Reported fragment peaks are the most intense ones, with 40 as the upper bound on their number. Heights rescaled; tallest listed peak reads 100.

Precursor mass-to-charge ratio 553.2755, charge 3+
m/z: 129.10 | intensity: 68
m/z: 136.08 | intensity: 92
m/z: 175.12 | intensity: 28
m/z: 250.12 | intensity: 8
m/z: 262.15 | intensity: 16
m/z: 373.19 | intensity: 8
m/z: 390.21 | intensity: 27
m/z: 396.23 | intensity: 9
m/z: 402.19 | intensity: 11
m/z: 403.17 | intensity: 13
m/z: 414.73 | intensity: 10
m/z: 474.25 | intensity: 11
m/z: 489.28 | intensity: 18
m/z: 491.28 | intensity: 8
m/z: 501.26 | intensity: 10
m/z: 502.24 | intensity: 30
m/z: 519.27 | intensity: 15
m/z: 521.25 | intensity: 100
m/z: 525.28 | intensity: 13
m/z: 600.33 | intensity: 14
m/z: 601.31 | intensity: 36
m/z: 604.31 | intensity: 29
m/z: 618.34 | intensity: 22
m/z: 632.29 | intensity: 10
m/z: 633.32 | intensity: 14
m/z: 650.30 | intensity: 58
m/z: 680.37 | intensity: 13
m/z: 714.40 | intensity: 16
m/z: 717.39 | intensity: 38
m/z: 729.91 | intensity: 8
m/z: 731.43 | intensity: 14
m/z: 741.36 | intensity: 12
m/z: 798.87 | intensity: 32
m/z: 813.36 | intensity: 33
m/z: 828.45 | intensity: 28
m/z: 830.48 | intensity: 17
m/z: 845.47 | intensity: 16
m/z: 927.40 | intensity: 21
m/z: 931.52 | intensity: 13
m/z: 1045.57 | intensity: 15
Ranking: {"QGPHVVINYEMQSR": 0.99}
PTMs: none
Molecular formula: C71H112N22O22S
Monoisotopic mass: 1656.8042 Da
Error: +0.3 ppm
Intensity explained: 66%
Backbone bonds with an ion: 9 of 13
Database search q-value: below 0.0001
Residues the ladder does not order: Q1-V5
Ion assignments: [(136.08, "immonium Y"), (175.12, "y1"), (262.15, "y2"), (373.19, "y3-NH3"), (390.21, "y3"), (402.19, "b4-H2O"), (403.17, "b4-NH3"), (491.28, "a5"), (501.26, "b5-H2O"), (502.24, "b5-NH3"), (519.27, "b5"), (521.25, "y4"), (600.33, "b6-H2O"), (601.31, "b6-NH3"), (618.34, "b6"), (632.29, "y5-H2O"), (650.30, "y5"), (714.40, "b7-NH3"), (731.43, "b7"), (813.36, "y6"), (828.45, "b8-NH3"), (845.47, "b8"), (927.40, "y7")]

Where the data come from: The sample material stems from Trichoplusia ni. Recorded for this sample: strain: High Five cells; material: purified recombinant human UBR4/KCMF1/CALM1 complex with copurified insect proteins; extract: HisTrap affinity and size-exclusion purification. Digestion protease: trypsin. Note that the data were acquired on Orbitrap Exploris 480 with HCD fragmentation.